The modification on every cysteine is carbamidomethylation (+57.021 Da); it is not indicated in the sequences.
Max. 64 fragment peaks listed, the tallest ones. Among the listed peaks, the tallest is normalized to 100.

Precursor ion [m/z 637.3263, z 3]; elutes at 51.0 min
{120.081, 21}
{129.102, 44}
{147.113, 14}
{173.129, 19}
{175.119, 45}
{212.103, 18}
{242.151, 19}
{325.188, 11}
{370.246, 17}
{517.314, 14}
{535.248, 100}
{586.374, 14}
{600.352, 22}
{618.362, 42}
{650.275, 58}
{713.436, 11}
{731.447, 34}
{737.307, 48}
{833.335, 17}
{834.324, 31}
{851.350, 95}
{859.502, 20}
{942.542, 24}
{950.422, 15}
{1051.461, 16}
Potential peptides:
1. KQLFTLQTVNSN[Deamidated]GTSDR, confident, 99%
PTMs: deamidation on N12
Elemental formula: C80H132N24O30
Precursor mass error: +1.5 ppm
Explained intensity: 84%
Bond coverage: 11 of 16
Protein's organism: Homo sapiens
Measured neutral mass: 1908.957 Da
Ions assigned: 120.081 (b2-H2O²⁺), 175.119 (y1), 242.151 (internal QL), 370.246 (b3), 517.314 (b4), 535.248 (y5), 600.352 (b5-H2O), 618.362 (b5), 650.275 (y6), 713.436 (b6-H2O), 731.447 (b6), 737.307 (y7), 833.335 (y8-H2O), 834.324 (y8-NH3), 851.350 (y8), 859.502 (b7), 942.542 (b8-H2O), 950.422 (y9), 1051.461 (y10)

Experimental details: The material is from Homo sapiens. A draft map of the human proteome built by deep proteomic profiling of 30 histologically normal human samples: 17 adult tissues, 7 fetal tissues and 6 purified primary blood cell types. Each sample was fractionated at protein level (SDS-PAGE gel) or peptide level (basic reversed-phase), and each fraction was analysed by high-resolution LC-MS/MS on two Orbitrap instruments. Conditions of this sample: clinical group: histologically normal; time: adult; material: testis; extract: basic reversed-phase peptide fractionation; method: basic reversed-phase fractionation, LTQ Orbitrap Elite; fraction: 15. Cleavage enzyme: trypsin. Which fragmentation method? HCD.